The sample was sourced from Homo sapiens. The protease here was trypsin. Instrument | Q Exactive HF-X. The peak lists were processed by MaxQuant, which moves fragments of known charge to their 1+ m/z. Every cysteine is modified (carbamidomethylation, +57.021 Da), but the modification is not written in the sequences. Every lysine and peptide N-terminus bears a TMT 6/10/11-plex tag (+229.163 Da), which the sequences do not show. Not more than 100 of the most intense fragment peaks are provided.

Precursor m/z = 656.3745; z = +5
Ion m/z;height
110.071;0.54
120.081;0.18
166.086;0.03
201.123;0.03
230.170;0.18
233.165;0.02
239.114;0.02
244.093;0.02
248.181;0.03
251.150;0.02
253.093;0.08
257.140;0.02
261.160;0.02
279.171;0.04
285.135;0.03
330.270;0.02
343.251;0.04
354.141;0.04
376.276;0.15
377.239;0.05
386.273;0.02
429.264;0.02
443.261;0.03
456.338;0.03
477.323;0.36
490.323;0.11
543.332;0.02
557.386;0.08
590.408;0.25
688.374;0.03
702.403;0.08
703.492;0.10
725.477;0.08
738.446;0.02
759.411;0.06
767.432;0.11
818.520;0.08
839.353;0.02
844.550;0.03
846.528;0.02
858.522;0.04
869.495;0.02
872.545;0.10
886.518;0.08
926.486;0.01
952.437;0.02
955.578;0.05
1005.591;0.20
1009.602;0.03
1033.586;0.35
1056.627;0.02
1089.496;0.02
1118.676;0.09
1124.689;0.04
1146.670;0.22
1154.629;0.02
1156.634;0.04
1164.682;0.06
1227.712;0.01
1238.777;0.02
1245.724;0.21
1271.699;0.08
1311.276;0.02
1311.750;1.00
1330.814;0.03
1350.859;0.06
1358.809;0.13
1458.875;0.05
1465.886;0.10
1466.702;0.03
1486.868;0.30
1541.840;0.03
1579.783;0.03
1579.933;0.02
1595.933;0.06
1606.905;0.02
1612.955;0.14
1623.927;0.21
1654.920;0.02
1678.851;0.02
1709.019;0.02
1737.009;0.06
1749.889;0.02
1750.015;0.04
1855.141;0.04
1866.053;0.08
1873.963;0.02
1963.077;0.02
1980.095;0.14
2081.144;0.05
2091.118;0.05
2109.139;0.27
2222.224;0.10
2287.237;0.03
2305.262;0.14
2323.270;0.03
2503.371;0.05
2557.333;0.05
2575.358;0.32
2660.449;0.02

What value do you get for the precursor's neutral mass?
First m/z − 1.00728, then × 5: 3276.836 Da.

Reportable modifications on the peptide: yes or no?
None to report.

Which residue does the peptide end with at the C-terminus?
Lysine, i.e. K.

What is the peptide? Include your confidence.
FLPDEGKLQHLENELTHDIITK
Certainty: near certain

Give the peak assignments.
110.071: Imm-H
120.081: Imm-F
230.170: intact tag
239.114: int(TH)
244.093: int(EN)
251.150: int(HL)
253.093: int(HD)
354.141: int(THD)
376.276: y1
377.239: b1
477.323: y2
490.323: b2
590.408: y3
702.403: b4
703.492: y4
818.520: y5
869.495: int(PDEGKL)
955.578: y6
1056.627: y7
1227.712: b7-H2O
1245.724: b7
1330.814: a8
1358.809: b8
1458.875: a9
1486.868: b9
1541.840: y11
1595.933: a10
1606.905: b10-NH3
1623.927: b10
1654.920: y12
1709.019: a11
1737.009: b11
1866.053: b12
1963.077: b13-NH3
1980.095: b13
2081.144: a14
2091.118: b14-H2O
2109.139: b14
2222.224: b15
2305.262: b16-H2O
2323.270: b16
2557.333: b18-H2O
2575.358: b18